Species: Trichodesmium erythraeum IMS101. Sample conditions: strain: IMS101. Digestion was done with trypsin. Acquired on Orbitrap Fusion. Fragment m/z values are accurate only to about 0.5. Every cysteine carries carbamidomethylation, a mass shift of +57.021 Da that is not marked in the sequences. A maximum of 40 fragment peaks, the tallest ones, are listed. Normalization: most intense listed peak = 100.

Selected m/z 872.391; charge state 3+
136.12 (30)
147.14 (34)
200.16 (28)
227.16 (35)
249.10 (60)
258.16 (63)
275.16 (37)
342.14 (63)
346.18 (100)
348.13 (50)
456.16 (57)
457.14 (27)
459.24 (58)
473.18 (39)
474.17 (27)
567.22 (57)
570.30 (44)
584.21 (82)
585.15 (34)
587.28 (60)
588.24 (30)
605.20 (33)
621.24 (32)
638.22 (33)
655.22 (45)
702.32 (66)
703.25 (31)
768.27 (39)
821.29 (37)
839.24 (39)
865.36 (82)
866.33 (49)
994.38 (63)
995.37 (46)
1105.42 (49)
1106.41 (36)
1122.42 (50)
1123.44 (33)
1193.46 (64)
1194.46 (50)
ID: M[+15.9949]TVEQYAPEDNQAQEYDQLAQK, confident, 99%
Formula: C110H167N29O43S; Theoretical neutral mass: 2614.1493 Da; Source protein: Nitrogenase iron protein (nifH, O34106); Position in protein: 224-245; Protein's organism: Trichodesmium erythraeum
Annotated peaks: Y immonium 136.12 | y1 147.14 | b2 249.10 | y2 275.16 | y3 346.18 | b3 348.13 | y4 459.24 | y5 587.28 | y5 iso1 588.24 | b5 605.20 | y6 702.32 | y6 iso1 703.25 | b6 768.27 | b7-H2O 821.29 | b7 839.24 | y7 865.36 | y7 iso1 866.33 | y8 994.38 | y8 iso1 995.37 | y9 1122.42 | y9 iso1 1123.44 | y10 1193.46 | y10 iso1 1194.46